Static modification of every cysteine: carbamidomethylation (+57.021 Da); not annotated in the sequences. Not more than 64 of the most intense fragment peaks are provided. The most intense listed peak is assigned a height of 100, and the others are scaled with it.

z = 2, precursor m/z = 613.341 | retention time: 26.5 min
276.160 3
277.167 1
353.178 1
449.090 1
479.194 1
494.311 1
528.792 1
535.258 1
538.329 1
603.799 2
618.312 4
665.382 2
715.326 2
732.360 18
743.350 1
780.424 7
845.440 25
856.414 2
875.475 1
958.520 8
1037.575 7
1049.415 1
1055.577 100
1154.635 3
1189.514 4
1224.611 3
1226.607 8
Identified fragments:
y2 276.160
y5 618.312
y6 732.360
y7 845.440
y8 958.520
y9 1055.577
y10 1154.635
y6-17 715.326
y9-18 1037.575
What it could be: {"AVPILNVQDTR": "99%"}
Calculated mass: 1224.6826 Da
Share of listed intensity explained: 81%
Bonds covered: 7 of 10
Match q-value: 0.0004
Protein match: Uncharacterized protein (PDIGIT_LOCUS3604, A0A9W4XRY0)
Location: 95-105
Neutral mass: 1224.667 Da
Residues whose order the peaks leave open: V7-D9, T10-R11

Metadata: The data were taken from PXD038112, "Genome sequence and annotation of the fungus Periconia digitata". The sample was sourced from Periconia digitata. Sample conditions: strain: Y3 (CNCM I-4278); material: mycelium. Enzyme used for proteolysis: trypsin. Instrument used: timsTOF Pro.